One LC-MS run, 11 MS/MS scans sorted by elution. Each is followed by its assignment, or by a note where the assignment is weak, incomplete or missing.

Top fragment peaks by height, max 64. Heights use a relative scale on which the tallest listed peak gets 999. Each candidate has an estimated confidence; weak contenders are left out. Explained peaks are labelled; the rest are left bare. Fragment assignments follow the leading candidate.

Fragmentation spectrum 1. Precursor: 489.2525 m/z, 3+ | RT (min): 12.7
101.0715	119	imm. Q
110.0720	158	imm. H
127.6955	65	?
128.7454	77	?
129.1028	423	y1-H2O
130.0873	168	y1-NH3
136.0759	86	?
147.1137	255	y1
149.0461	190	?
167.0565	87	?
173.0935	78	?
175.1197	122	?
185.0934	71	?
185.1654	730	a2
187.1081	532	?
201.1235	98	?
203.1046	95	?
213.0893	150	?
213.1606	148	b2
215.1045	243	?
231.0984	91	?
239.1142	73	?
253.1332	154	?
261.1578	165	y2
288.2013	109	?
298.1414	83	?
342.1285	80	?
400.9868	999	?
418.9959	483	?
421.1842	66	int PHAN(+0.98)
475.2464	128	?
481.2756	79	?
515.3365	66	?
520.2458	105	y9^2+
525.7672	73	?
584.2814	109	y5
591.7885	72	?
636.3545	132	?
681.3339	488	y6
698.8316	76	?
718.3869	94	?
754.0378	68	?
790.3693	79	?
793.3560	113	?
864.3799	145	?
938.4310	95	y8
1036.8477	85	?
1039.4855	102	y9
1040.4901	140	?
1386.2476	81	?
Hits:
- LVDVTEQPHAN(+0.98)NK | 0.90
Intensity explained: 37%
Observed mass: 1464.736 Da
Order not fixed by the main ion series: L1-V2, D3-V4, E6-Q7, H9-N11

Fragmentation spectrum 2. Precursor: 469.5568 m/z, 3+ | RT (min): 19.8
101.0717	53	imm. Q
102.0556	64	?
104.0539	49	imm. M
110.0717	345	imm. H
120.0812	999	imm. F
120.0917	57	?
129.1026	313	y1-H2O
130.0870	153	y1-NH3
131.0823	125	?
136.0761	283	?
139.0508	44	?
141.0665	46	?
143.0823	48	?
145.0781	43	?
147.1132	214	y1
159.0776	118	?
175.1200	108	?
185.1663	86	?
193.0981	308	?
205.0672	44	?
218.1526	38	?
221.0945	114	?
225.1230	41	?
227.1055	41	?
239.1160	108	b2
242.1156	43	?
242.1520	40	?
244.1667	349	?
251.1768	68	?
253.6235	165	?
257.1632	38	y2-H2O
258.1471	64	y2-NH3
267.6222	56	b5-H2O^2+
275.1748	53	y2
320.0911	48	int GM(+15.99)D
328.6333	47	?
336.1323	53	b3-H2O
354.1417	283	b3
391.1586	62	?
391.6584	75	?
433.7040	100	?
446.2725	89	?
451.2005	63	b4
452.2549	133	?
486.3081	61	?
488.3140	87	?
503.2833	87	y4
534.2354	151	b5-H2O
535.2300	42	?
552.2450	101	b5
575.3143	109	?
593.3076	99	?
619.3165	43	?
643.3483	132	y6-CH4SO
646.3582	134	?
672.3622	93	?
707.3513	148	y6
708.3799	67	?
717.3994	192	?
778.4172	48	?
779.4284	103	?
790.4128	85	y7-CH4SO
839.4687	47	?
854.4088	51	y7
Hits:
- HTDPTFGM(+15.99)DLQK selected as M+1 | 0.99
Intensity explained: 48%
Observed mass: 1405.649 Da (M+1 peak)
Order not fixed by the main ion series: H1-T2, G7-M8, D9-L10

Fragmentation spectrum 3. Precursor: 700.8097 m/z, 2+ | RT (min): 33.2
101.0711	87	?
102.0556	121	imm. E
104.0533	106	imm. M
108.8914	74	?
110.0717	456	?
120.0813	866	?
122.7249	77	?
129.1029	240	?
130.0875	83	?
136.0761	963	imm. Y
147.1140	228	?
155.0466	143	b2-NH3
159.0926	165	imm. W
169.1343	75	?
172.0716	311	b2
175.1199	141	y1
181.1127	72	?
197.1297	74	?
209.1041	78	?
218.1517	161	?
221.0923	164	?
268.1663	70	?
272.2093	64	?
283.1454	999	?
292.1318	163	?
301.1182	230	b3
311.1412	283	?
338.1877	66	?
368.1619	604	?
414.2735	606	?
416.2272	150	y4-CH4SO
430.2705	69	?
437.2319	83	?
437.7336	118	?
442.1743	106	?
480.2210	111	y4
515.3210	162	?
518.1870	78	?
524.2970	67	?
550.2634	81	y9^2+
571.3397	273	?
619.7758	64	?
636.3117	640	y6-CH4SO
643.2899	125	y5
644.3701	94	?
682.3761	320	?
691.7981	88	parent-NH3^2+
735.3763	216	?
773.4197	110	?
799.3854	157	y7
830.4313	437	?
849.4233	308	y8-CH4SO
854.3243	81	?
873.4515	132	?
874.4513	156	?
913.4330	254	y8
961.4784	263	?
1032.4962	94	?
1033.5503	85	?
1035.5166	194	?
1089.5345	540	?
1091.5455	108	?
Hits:
- GNEWNVGYTGM(+15.99)R selected as M+1 | 0.80
Observed mass: 1399.605 Da (M+1 peak)

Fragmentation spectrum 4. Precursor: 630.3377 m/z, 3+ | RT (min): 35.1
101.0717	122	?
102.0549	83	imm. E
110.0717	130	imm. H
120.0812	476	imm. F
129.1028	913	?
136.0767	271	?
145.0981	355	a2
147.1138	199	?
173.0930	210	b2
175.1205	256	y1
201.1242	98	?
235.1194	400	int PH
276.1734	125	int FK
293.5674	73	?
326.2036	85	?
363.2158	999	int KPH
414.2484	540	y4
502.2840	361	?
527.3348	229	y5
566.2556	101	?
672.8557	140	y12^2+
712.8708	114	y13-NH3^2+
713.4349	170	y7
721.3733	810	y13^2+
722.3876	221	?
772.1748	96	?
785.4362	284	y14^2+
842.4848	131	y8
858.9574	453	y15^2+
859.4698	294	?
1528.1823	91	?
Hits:
- TAFKPHELTESVLPAAR plus a sodium ion in place of a proton (+21.982 Da), site not determined | 0.90
Observed mass: 1887.991 Da

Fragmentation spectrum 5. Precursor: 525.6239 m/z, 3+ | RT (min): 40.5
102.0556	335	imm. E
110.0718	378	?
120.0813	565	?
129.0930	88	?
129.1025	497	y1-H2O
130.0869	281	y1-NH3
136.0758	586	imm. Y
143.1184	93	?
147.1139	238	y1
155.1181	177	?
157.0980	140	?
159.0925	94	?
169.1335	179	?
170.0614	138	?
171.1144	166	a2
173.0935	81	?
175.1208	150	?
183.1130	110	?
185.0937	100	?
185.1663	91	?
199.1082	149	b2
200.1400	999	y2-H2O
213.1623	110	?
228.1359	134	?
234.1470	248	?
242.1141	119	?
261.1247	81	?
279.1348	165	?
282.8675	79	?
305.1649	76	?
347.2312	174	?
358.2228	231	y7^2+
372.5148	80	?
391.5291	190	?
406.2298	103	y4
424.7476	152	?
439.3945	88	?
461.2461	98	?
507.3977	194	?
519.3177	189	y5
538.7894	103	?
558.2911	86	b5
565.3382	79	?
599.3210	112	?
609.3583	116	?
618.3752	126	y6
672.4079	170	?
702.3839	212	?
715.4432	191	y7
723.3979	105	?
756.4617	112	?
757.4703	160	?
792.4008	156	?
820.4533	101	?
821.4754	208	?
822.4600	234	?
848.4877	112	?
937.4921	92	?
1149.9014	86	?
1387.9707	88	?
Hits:
- TPPYVTAEPVITSAK selected as M+1 | 0.99
Intensity explained: 39%
Observed mass: 1573.850 Da (M+1 peak)
Order not fixed by the main ion series: T1-P2, P3-V5, T6-E8, T12-A14

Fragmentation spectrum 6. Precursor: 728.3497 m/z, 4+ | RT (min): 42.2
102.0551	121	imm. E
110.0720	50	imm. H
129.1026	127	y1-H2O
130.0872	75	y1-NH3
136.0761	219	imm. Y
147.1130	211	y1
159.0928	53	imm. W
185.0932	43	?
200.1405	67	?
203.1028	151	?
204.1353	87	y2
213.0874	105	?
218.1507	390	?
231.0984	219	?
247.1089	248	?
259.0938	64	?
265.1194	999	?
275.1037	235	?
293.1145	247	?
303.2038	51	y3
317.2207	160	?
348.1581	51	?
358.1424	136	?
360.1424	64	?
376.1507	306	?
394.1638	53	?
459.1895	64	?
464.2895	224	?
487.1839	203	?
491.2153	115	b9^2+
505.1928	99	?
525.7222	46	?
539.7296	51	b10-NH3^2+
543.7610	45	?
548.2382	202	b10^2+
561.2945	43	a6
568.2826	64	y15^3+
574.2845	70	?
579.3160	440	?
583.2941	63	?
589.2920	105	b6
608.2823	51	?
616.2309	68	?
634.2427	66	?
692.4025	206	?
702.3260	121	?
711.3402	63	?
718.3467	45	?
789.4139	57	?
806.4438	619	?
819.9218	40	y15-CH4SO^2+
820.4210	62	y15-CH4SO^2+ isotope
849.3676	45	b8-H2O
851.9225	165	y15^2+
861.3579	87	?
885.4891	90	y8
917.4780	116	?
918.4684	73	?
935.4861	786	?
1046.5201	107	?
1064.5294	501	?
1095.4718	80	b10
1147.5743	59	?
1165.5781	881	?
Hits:
- TGHGHVN(+0.98)YNNIPSVM(+15.99)YSHPEVAWVGK | 0.40
- TGHGHVNYN(+0.98)NIPSVM(+15.99)YSHPEVAWVGK | 0.40
- TGHGHVNYNN(+0.98)IPSVM(+15.99)YSHPEVAWVGK | 0.10
Observed mass: 2909.370 Da

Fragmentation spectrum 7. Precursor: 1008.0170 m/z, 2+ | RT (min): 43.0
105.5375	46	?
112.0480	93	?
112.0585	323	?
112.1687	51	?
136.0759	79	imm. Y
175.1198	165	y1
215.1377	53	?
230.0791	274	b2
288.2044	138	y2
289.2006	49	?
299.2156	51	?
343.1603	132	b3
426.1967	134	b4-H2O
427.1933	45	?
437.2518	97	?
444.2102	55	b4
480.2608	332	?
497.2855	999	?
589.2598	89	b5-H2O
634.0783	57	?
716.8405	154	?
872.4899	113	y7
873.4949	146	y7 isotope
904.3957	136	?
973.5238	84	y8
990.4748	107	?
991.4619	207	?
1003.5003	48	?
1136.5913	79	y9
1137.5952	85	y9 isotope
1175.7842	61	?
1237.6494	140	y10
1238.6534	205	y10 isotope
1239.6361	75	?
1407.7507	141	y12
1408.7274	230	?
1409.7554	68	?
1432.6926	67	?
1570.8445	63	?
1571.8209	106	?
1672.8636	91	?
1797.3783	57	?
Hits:
- DNITYGLTYTPTKEEIR selected as M+1 | 0.99
Intensity explained: 36%
Observed mass: 2014.019 Da (M+1 peak)
Order not fixed by the main ion series: D1-N2, G6-L7, P11-E15

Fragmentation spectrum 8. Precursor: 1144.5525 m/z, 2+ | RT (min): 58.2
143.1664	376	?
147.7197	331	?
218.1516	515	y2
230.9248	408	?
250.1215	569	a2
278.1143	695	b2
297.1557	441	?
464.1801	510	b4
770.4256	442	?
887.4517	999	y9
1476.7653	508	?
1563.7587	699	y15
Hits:
- NYADFISAEFNKPDGTVAEAK selected as M+1 | 0.90
Intensity explained: 61%
Observed mass: 2287.090 Da (M+1 peak)
Order not fixed by the main ion series: N1-Y2, A3-D4, F5-I6, S7-K12, P13-E19, A20-K21

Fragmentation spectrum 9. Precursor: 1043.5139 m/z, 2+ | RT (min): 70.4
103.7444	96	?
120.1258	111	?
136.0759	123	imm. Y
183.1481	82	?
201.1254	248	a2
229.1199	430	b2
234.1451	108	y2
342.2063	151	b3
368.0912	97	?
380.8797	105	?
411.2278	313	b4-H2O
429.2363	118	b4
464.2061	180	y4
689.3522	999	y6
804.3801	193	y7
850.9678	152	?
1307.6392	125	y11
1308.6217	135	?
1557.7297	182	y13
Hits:
- DLLSVSYNEFIDPKDDSK selected as M+1 | 0.90
Intensity explained: 80%
Observed mass: 2085.013 Da (M+1 peak)
Order not fixed by the main ion series: D1-L2, S6-Y7, N8-I11, P13-K14, S17-K18

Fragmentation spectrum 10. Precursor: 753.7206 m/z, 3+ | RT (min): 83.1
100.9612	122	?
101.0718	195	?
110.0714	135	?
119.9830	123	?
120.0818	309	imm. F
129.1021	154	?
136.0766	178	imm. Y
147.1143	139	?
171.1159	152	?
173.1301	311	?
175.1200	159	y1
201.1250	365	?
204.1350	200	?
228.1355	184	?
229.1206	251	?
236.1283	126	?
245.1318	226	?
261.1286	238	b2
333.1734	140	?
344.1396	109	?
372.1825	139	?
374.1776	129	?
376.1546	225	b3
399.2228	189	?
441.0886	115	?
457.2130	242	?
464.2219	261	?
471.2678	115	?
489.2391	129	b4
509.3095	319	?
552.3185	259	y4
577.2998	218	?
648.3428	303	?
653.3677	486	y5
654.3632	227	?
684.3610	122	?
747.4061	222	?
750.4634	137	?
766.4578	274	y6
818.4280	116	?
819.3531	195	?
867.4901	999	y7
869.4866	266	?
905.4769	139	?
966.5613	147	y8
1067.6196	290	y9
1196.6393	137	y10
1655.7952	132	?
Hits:
- M(+15.99)IDIANGSPFETVTLTTLYR selected as M+1 | 0.65
- M(+15.99)IDIAN(+0.98)GSPFETVTLTTLYR | 0.35
Observed mass: 2258.140 Da (M+1 peak)

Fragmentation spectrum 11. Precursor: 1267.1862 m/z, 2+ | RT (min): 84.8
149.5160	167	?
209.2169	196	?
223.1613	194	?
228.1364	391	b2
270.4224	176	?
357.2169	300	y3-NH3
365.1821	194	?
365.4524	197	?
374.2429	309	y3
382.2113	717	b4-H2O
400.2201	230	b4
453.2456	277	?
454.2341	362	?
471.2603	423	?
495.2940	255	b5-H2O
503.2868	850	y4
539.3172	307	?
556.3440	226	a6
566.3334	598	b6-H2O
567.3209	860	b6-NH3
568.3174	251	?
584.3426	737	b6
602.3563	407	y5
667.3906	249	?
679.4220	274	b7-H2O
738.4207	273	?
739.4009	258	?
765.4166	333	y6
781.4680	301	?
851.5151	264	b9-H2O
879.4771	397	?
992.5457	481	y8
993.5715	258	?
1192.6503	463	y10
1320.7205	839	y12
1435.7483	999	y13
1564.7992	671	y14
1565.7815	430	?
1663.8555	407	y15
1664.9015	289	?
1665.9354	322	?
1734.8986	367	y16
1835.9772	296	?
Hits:
- LNATLAITAVEN(+0.98)GATVLNYVEVQK selected as M+1 | 0.90
Intensity explained: 65%
Observed mass: 2532.358 Da (M+1 peak)
Order not fixed by the main ion series: L1-N2, A3-T4, L5-A6, I7-T8, G13-A14, T15-V16, L17-N18, V22-K24

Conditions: Biological source: Saccharomyces cerevisiae. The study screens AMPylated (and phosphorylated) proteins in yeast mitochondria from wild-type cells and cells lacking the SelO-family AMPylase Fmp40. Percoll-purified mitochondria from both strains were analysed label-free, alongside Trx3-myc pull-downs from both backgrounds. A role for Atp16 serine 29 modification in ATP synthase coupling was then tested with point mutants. Sample details: material: mitochondria; genotype: wild type; method: Orbitrap Exploris 480, DDA positive mode. Proteins were proteolysed with trypsin. How were the ions fragmented? By HCD.